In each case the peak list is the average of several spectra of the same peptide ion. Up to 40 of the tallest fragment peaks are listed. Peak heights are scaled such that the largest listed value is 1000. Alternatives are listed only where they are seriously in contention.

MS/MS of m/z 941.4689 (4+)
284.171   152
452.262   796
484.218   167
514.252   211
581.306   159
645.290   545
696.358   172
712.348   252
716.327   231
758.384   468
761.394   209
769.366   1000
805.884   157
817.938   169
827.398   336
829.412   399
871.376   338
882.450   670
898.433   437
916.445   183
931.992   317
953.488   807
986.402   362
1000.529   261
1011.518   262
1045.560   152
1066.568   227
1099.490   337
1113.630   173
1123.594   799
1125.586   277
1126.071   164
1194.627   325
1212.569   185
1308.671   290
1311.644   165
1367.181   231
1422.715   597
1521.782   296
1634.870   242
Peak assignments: y2 +HK 284.171, y4 +PA 452.262, y5 +E 581.306, y6 +M 712.348, y7 +G 769.366, y8 +L 882.450, y9 +A 953.488, y10 +L 1066.568, y11 +G 1123.594, y12 +A 1194.627, y13 +N 1308.671, y14 +N 1422.715, y15 +V 1521.782, y15(2+) 761.394, y16 +L 1634.870, y16(2+) 817.938, y18(2+) +DI 931.992, y21(2+) +C(+57.02)N(+0.98)I 1126.071, b5 514.252, b6 +M 645.290, b8 +LA 829.412, b9 +S 916.445, b9-H2O 898.433, b10-H2O 1011.518, PAEW internal 484.218
Peptide: AAIEEMLASLPAEWC(+57.02)N(+0.98)IDILVNNAGLALGMEPAHK, probability 99%
Matched intensity: 72% | Protein: NADP-dependent 3-hydroxy acid dehydrogenase YdfG (ydfG, P39831) | Position in protein: 59-93 | Order taken from the database: A1-E5, L7-A8, L10-W14, C15-I17, D18-I19, P32-A33, H34-K35

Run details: The sample was taken from Escherichia coli. Precursor fragmentation: HCD.